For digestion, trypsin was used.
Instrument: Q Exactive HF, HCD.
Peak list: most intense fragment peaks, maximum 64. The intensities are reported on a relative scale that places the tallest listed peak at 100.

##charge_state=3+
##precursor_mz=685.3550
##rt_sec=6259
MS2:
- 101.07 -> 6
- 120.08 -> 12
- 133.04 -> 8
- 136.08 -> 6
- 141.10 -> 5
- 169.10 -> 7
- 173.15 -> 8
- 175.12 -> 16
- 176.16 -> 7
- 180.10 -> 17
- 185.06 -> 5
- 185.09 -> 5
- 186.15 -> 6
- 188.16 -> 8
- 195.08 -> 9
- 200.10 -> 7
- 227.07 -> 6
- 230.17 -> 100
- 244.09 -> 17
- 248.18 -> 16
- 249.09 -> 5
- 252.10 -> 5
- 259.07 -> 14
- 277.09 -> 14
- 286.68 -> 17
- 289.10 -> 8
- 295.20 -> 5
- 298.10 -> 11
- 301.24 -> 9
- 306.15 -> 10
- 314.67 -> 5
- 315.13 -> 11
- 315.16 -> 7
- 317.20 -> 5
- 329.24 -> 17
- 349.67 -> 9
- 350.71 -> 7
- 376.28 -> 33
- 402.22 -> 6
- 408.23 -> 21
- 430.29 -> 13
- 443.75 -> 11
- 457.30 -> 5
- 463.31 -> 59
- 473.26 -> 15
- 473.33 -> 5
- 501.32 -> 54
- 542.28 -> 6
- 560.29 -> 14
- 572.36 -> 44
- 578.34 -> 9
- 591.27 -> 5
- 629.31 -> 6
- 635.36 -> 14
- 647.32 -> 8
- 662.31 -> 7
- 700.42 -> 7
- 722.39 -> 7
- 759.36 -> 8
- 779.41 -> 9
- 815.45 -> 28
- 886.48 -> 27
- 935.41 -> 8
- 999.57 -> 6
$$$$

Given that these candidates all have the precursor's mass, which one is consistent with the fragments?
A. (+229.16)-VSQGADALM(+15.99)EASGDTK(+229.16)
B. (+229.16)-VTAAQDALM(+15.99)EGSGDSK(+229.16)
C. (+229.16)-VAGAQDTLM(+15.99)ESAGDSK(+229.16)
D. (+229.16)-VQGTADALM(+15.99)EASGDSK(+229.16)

B
Matched b and y ions stand at 2 for A, 14 for B, 6 for C and 7 for D.

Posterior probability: 0.99
Labelled peaks:
ion	m/z
intact tag	230.17
y2	463.31
b3	501.32
b4	572.36
y1	376.28
b6	815.45
b7	886.48
b1	329.24
y4	635.36
b2	430.29
int. AQD	315.13
y3	578.34
a1	301.24
y6	779.41
y5	722.39
b5	700.42
immonium Q	101.07
b8	999.57
a3	473.33